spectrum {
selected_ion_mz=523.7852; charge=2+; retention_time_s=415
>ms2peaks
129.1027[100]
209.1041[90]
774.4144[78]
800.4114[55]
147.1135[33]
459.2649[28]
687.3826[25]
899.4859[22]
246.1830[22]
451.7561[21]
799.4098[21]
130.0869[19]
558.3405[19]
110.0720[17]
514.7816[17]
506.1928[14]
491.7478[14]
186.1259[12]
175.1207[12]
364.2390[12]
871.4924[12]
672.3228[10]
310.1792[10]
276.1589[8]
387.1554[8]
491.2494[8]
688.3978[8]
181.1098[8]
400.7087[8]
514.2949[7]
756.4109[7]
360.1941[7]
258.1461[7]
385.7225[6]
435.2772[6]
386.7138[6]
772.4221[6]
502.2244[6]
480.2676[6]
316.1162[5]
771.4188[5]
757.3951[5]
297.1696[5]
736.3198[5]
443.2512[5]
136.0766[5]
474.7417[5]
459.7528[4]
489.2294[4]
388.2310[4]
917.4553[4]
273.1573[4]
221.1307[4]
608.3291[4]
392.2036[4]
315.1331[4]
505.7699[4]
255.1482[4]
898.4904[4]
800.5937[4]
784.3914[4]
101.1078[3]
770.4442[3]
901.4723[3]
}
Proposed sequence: SGKSEVAVNR, probability 99%
Modified residues: none
Formula: C42H75N15O16
Error: +4.0 ppm
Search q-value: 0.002
Measured neutral mass: 1045.556 Da
Cleavage: one end was not made by the enzyme
Order not shown by the fragments: V8-N9
Explained peaks: 175.1207 y1, 388.2310 y3, 459.2649 y4, 558.3405 y5, 687.3826 y6, 774.4144 y7, 451.7561 y8 2+, 480.2676 y9 2+, 273.1573 b3, 360.1941 b4, 489.2294 b5, 756.4109 y7-H2O, 757.3951 y7-NH3, 443.2512 y8-NH3 2+, 255.1482 b3-H2O, 514.7816 precursor-H2O 2+, 101.1078 imm. K

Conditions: The analysed material came from Desulfofundulus sp. TPOSR. Experimental condition: strain: TPOSR (DSM 110707); genome: GCF_011393055.1; material: cells; treatment: lactate (20 mM) as electron donor; time: mid-exponential phase. Proteolytic enzyme: trypsin. Acquisition details: instrument Orbitrap Exploris 480, fragmentation HCD.